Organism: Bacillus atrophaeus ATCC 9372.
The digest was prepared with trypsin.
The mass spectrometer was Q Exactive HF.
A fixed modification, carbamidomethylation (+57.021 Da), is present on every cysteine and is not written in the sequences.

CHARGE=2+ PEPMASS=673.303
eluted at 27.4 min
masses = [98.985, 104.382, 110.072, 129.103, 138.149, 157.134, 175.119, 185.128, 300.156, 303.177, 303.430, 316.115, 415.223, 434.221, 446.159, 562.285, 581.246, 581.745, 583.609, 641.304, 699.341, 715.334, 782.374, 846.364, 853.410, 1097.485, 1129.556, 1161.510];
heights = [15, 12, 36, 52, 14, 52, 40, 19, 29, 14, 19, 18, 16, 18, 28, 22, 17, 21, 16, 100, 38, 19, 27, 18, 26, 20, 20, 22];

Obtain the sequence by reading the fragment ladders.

With m/z 673.303 and charge 2+, the precursor has a neutral mass of 1344.591 Da.

Take water plus a proton (19.018) as the start and read the y series from the C-terminus:
y1 175.119: +156.101 = R
y2 303.177: +128.058 = Q
y3 434.221: +131.044 = M
y4 562.285: +128.064 = Q
y5 699.341: +137.056 = H
y6 846.364: +147.023 = M(+15.99)
Subtract the last y ion from the whole peptide (MH+): 499.23 = an unassigned stretch

b series (read from the N-terminus; start 1.007, a proton):
b2 185.128: +184.121 = a gap, perhaps A + L/I
b3 300.156: +115.028 = D

Across the two ladders, b 300.156 to the complement of y 846.364: 200.09 = a gap, perhaps A + E

These steps get as far as [gap 184.121]D[gap 200.09]M[Oxidation]HQMQR, leaving the gaps open.

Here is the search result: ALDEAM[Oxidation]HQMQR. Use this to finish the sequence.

Gap 184.121 -> AL (184.121)
Gap 200.09 -> EA (200.080)
The whole peptide comes to 1344.591 Da, against 1344.591 measured.

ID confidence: firm
Peak assignments: {"y1+": 175.119, "y2+": 303.177, "y3+": 434.221, "y4+": 562.285, "y5+": 699.341, "y6+": 846.364, "y9++": 581.246, "b2+": 185.128, "b3+": 300.156, "y6-CH4SO+": 782.374, "y7-CH4SO+": 853.410, "y9-CH4SO+": 1097.485, "a2+": 157.134, "parent-CH4SO++": 641.304, "internal DEA": 316.115, "H immonium": 110.072, "y9++ isotope": 581.745}